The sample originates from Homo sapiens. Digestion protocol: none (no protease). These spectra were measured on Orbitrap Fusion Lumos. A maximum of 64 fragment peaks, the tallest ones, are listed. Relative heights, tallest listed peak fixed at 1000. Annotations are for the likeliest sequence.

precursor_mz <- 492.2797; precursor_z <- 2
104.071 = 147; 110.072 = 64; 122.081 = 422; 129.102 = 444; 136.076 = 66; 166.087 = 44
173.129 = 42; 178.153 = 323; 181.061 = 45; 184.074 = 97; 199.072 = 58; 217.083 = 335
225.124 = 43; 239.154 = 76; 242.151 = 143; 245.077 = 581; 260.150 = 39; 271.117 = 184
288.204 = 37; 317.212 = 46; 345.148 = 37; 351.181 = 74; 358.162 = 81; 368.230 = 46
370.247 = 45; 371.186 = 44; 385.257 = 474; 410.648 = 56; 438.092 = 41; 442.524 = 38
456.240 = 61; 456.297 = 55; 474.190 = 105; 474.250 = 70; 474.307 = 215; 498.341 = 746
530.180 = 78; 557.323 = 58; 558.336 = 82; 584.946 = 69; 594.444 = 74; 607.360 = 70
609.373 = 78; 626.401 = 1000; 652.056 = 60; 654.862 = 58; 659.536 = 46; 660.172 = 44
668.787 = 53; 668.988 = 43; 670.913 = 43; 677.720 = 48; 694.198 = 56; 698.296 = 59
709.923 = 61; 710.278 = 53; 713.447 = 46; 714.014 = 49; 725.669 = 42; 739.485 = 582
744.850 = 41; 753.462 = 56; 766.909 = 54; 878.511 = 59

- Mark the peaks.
  288.20 [y2]; 385.26 [y3]; 498.34 [y4]; 626.40 [y5]; 739.49 [y6]; 370.25 [y6++]; 245.08 [b2]; 358.16 [b3]; 368.23 [y3-NH3]; 609.37 [y5-NH3]; 217.08 [a2]; 242.15 [internal LQ]

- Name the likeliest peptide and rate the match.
  DELQLPRL
Est. probability: 99%

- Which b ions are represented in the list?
  b2 and b3.

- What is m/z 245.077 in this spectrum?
  mz=245.077; ion=b2; description=the first 2 residues (DE), charge 1+

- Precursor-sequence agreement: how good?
  Referenced to the computed m/z of 492.2796, the error is +0.1 ppm.

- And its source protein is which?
  Immunoglobulin-binding protein 1 (IGBP1, P78318), residues 5 to 12.